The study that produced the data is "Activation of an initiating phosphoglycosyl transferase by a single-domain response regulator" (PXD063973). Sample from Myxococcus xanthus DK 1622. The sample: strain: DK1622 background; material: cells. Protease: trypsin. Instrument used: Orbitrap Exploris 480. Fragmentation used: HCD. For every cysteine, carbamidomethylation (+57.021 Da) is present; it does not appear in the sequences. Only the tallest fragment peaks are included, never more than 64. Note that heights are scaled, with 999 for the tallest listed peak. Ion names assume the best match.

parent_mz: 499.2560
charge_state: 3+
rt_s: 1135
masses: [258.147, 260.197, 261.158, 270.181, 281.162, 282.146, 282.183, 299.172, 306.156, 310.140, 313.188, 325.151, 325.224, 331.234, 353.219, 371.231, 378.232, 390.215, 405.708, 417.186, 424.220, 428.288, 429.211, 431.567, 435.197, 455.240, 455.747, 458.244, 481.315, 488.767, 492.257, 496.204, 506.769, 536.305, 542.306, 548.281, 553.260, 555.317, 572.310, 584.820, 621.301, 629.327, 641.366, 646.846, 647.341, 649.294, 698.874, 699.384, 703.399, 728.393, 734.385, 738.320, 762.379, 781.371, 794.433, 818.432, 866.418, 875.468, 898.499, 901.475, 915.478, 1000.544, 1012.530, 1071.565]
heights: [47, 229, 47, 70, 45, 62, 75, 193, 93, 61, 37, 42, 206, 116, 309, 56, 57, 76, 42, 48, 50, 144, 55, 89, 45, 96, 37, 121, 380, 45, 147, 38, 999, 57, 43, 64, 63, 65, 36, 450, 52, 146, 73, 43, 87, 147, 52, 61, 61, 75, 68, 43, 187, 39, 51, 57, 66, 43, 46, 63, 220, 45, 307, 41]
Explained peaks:
* 258.15 = y3
* 492.26 = y5
* 621.30 = y6
* 734.39 = y7
* 429.21 = b4
* 649.29 = b6
* 325.15 = b6++
* 762.38 = b7
* 875.47 = b8
Leading candidate: KDGQYGLIEPHAPA, 0.85
Modified residues: none
Formula: C67H102N18O21
Calculated monoisotopic mass: 1494.7467 Da
Explained intensity: 11%
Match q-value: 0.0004
Species: Myxococcus xanthus
Neutral mass: 1494.746 Da
Peptide ends: one end was not made by the enzyme